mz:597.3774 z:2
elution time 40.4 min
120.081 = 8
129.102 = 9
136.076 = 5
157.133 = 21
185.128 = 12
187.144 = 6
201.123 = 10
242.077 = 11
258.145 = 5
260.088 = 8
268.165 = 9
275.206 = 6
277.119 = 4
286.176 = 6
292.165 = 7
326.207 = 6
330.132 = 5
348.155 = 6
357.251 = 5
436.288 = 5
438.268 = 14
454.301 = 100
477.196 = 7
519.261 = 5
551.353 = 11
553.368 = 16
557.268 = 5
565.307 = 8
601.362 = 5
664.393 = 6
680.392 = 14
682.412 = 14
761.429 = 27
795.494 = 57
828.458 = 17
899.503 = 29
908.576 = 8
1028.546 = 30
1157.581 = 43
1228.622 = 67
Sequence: TLLADLPPLLK, probability 0.40 or TLALDLPPLLK, probability 0.20
Precursor neutral mass: 1192.740 Da
Identified fragments (top candidate):
  795.494 y_7
  129.102 y_1-18
  187.144 a_2

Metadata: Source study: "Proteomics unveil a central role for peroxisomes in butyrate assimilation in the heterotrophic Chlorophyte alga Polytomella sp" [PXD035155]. The sample is from Polytomella sp. SAG 198.80. Peptides were generated by digestion with trypsin. Acquired on Q Exactive HF.